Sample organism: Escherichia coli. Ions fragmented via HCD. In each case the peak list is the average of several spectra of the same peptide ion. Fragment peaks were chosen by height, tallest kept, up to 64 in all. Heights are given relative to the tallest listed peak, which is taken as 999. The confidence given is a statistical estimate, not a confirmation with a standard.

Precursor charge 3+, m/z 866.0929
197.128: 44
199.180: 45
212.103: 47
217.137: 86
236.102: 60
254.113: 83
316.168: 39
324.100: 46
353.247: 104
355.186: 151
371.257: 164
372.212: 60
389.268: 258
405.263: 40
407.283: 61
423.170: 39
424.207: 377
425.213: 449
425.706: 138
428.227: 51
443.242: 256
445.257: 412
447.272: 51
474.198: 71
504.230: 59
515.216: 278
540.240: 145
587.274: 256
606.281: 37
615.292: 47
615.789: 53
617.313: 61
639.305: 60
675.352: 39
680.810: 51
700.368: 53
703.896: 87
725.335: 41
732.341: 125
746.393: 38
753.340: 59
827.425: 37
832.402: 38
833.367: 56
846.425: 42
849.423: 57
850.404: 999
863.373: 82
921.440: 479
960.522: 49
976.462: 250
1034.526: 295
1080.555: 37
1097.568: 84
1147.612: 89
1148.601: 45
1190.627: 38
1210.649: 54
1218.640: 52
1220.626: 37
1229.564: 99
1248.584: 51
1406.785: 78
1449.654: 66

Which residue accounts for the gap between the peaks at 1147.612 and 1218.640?
The distance between the peaks is 71.028, which fits the residue mass of alanine (A), 71.037.

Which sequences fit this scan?
- MLAGMIDLMPSSMALLAPNVN[Deamidated]SYR | secure

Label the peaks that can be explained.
[(425.213, "y(3)"), (540.240, "y(4)"), (639.305, "y(5)"), (850.404, "y(7)"), (425.706, "y(7)^2"), (921.440, "y(8)"), (1034.526, "y(9)"), (1147.612, "y(10)"), (1218.640, "y(11)"), (675.352, "y(12)^2"), (316.168, "b(3)"), (504.230, "b(5)"), (617.313, "b(6)"), (732.341, "b(7)"), (976.462, "b(9)"), (1449.654, "b(14)"), (1229.564, "b(12)-H2O"), (217.137, "a(2)"), (212.103, "internal PN"), (474.198, "internal PSSMA"), (1148.601, "y(10) M+1")]

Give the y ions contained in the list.
y3, y4, y5, y7, y8, y9, y10, y11 and y12.

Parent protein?
Gamma-glutamylputrescine synthetase PuuA (puuA, P78061), residues 310 to 333.

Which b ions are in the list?
b3, b5, b6, b7, b9 and b14.

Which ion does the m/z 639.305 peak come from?
m/z: 639.305 | Ion: y(5) | Description: the last 5 residues (VNSYR), charge 1+